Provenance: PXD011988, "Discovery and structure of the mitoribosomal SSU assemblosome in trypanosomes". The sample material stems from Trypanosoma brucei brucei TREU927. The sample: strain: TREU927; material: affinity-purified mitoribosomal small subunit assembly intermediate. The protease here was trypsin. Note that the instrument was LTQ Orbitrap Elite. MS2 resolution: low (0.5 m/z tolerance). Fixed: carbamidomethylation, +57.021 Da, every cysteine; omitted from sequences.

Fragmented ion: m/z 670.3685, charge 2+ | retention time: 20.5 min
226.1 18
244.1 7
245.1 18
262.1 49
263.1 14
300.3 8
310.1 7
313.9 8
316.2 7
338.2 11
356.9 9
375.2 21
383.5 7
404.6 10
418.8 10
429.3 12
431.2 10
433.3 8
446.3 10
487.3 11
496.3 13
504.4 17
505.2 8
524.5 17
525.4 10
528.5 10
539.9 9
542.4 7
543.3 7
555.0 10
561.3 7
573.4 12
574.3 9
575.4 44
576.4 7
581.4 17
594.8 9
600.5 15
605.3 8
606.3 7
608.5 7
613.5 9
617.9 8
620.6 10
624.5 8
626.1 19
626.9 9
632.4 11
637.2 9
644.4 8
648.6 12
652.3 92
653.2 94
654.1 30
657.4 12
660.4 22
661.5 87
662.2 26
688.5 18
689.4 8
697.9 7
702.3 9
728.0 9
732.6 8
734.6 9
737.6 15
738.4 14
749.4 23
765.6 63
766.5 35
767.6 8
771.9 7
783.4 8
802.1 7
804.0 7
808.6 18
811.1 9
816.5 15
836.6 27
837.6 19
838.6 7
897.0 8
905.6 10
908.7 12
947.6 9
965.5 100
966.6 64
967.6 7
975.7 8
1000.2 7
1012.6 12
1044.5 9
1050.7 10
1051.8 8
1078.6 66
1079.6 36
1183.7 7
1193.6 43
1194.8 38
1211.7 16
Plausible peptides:
* RGNPVGAIAEIDK, probability 99%
Mass error: -2.3 ppm
Share of listed intensity explained: 54%
Cleavages seen: 10 of 12
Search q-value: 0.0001
From protein: Uncharacterized protein (Tb03.25B21.124, Q57XJ6)
Location: 74-86
Taxon: Trypanosoma brucei
Residues whose order the peaks leave open: G2-N3, P4-V5
Assigned peaks: y2 +DK 262.1, y3 +I 375.2, y4 +E 504.4, y5 +A 575.4, y6 +I 688.5, y8 +GA 816.5, y10 +PV 1012.6, y12 +GN 1183.7, b5 524.5, b6 +G 581.4, b7 +A 652.3, b8 +I 765.6, b9 +A 836.6, b10 +E 965.5, b11 +I 1078.6, b12 +D 1193.6, y2-H2O 244.1, y2-NH3 245.1, y4-NH3 487.3, b3-H2O 310.1, b10-H2O 947.6, a3 300.3, a5 496.3, precursor-H2O 2+ 661.5, y5 13C 576.4, y6 13C 689.4, b8 13C 766.5, b9 13C 837.6, b10 13C 966.6, b11 13C 1079.6, b12 13C 1194.8